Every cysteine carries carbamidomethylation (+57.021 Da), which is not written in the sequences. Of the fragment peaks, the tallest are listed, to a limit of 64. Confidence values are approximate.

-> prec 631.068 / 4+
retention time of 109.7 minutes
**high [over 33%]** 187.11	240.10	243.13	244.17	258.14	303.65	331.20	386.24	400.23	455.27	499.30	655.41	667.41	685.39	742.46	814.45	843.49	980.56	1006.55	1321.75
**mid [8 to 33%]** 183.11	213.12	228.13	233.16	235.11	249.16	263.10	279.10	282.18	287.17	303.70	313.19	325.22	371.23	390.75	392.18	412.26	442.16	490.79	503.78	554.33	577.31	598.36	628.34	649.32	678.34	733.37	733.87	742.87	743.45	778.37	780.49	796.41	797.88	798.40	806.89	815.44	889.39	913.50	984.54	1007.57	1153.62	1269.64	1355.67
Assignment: SGLLYDFIEQSDFYTSPVKSPK, 0.99
Molecular formula: C117H173N25O37; Monoisotopic mass: 2520.2424 Da; Share of listed intensity explained: 36%; Bond coverage: 12 of 21; Precursor neutral mass: 2520.243 Da
Peaks accounted for: {"244.17": "y2", "331.20": "y3", "655.41": "y6", "742.46": "y7", "843.49": "y8", "1006.55": "y9", "503.78": "y9++", "1153.62": "y10", "577.31": "y10++", "1355.67": "y12", "678.34": "y12++", "806.89": "y14++", "258.14": "b3", "371.23": "b4", "649.32": "b6", "313.19": "y3-H2O", "733.37": "y13-H2O++", "733.87": "y13-NH3++", "797.88": "y14-H2O++", "778.37": "b7-H2O", "325.22": "int. PVK", "392.18": "int. LYD", "412.26": "int. SPVK"}

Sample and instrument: Sample source (organism): Streptococcus mutans serotype C. Sample details: material: cytoplasmic membrane; medium: Terleckyj defined medium; genotype: wild type. The peptides result from digestion with trypsin. The instrument used was Q Exactive HF.